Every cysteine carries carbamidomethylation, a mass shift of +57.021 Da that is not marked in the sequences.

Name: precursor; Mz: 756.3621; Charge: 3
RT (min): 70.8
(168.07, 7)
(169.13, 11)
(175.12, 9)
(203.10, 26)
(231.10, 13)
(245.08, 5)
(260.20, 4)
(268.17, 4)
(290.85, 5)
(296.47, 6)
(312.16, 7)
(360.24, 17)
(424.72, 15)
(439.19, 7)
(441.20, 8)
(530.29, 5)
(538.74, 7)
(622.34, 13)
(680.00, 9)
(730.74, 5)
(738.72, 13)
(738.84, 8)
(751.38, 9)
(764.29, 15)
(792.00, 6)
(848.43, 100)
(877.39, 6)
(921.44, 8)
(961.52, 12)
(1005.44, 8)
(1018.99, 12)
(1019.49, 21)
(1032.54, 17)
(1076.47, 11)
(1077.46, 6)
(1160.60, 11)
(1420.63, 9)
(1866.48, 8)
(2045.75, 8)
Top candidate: TEPVDEYCIQALPEFDGKR
Posterior probability: 0.99
Could also be: n/a
Mods: only the fixed ones | Elemental formula: C99H151N25O34S | Calculated monoisotopic mass: 2266.0576 Da | Explained intensity: 66% | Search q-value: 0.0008 | Neutral mass: 2266.064 Da | Termini: one end was not made by the enzyme
Interpreted peaks:
848.43  y7
203.10  a2
1019.49  y17²⁺ isotope
1032.54  y9
360.24  y3
764.29  PVDEYC internal
424.72  y7²⁺
231.10  b2
622.34  y5
1018.99  y17²⁺
961.52  y8
1160.60  y10
175.12  y1
751.38  y6
441.20  EPVD internal
312.16  PVD internal
245.08  DE internal

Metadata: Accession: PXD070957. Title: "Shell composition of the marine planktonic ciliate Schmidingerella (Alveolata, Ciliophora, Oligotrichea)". Digestion was done with trypsin. Fragment spectra were generated by HCD and measured on Q Exactive.